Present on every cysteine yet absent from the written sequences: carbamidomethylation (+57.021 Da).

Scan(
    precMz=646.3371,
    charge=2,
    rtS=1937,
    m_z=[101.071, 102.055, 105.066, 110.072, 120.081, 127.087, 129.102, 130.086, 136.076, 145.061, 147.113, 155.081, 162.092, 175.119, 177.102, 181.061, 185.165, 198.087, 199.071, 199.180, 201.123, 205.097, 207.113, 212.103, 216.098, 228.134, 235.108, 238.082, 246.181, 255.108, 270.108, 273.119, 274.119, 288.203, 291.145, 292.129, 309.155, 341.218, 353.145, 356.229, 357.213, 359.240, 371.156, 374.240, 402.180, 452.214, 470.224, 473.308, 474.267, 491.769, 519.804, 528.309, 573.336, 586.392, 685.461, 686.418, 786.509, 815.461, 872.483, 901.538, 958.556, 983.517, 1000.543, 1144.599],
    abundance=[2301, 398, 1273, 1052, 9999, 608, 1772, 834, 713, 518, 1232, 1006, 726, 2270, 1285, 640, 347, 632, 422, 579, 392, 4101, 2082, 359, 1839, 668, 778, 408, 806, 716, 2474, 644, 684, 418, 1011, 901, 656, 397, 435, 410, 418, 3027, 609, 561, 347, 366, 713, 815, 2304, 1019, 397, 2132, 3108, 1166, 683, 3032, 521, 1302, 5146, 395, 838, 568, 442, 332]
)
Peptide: FGSQGEIVDALR - confident
Formula: C56H90N16O19; Calculated monoisotopic mass: 1290.6568 Da; Precursor error: +2.2 ppm; Matched intensity: 60%; Bonds covered: 11 of 11; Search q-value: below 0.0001; Precursor neutral mass: 1290.660 Da; Stretches of unproven order: none
Ions assigned:
101.071 imm. Q
102.055 imm. E
120.081 imm. F
145.061 internal GS
175.119 y1
177.102 a2
198.087 internal SQ-H2O
205.097 b2
216.098 internal SQ
255.108 internal GSQ-H2O
273.119 internal GSQ
274.119 b3-H2O
288.203 y2
292.129 b3
359.240 y3
402.180 b4-H2O
474.267 y4
491.769 y9-H2O^2+
573.336 y5
686.418 y6
815.461 y7
872.483 y8
983.517 y9-NH3
1000.543 y9
1144.599 y11
Apparently also in the isolation window: FSPGDTVIVQVK, 2+, precursor 645.36. Ions: y1 147.113, b2 235.108, y2 246.181, y3 374.240, y4 473.308, y5 586.392, y6 685.461, y7 786.509, y8 901.538, y9 958.556

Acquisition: Organism: Aliivibrio salmonicida LFI1238. The sample: strain: LFI1238; medium: minimal medium with 1% beta-chitin as sole carbon source; time: mid-exponential phase. The protease here was trypsin. How were the spectra acquired? On Q Exactive, using HCD.